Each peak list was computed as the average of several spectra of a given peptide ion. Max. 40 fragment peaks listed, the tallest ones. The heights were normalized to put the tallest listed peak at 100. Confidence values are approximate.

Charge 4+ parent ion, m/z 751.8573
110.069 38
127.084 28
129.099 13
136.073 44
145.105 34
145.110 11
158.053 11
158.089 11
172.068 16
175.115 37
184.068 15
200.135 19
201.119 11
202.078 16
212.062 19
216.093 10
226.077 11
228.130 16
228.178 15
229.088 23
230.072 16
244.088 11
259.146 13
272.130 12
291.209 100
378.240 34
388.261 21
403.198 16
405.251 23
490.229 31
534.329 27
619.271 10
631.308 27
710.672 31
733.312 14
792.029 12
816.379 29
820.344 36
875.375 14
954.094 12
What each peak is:
  175.115 y1 +R
  490.229 y4 +SNN
  619.271 y5 +E
  733.312 y6 +N
  820.344 y7 +S
  816.379 y14(2+)
  710.672 y18(3+)
  792.029 y20(3+) +ED
  259.146 b1 +(+144.10)-N
  403.198 b3 +GS
  631.308 b5 +LD
  875.375 b7 +ED
  158.089 y1-17
  272.130 y2-17
  145.105 tag ion
ID: (+144.10)-NGSLDEDLNRDEREGINISNESNNR (90%)
Molecular formula: C115[13C]3H194N41[15N]O50 | Share of listed intensity explained: 37%

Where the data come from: Taxonomy: Plasmodium falciparum. Frag. method: HCD.